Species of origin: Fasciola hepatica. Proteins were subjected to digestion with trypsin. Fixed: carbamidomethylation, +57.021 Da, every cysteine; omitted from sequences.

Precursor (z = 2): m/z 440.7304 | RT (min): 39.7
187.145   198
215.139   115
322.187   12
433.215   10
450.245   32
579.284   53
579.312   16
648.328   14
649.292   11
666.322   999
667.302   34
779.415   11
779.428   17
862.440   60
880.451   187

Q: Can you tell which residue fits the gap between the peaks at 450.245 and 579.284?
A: Gap: 129.039 | Match: glutamate (E) | Residue mass: 129.043

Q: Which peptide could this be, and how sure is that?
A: TLSEQFR (0.99)

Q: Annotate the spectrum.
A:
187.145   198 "a2"
215.139   115 "b2"
322.187   12 "y2"
433.215   10 "y3-NH3"
450.245   32 "y3"
579.284   53 "y4"
579.312   16 "n/a"
648.328   14 "n/a"
649.292   11 "y5-NH3"
666.322   999 "y5"
667.302   34 "n/a"
779.415   11 "y6"
779.428   17 "n/a"
862.440   60 "n/a"
880.451   187 "precursor"

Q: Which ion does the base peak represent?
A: For m/z 666.322, the assignment is y5: the last 5 residues (SEQFR), charge 1+.